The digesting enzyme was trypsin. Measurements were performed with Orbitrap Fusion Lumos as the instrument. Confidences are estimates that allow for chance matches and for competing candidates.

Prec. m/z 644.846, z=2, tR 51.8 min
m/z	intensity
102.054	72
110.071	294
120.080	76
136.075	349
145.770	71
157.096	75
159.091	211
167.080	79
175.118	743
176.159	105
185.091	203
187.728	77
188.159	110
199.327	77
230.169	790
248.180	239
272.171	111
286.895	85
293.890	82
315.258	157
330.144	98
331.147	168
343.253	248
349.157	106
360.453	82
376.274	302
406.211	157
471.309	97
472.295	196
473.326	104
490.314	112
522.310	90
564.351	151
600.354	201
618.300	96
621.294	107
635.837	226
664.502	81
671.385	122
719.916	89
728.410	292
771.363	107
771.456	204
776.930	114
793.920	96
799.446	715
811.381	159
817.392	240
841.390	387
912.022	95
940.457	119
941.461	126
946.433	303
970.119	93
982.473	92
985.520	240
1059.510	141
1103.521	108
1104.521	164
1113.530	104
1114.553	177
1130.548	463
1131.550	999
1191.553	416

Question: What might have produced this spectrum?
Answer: (+229.16)-LEQAGAWER
How sure: 0.99

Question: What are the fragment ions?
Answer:
mz,ion
102.054,immonium E
159.091,immonium W
175.118,y1
230.169,whole tag
315.258,a1
343.253,b1
472.295,b2
600.354,b3
618.300,y5
635.837,precursor-H2O++
671.385,b4
728.410,b5
771.456,a6
799.446,b6
817.392,y7
946.433,y8
985.520,b7

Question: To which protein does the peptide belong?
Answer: Methyltransferase domain-containing protein (A0ABI7XY32), residues 202 to 210; number of other genes with the same peptide: 1.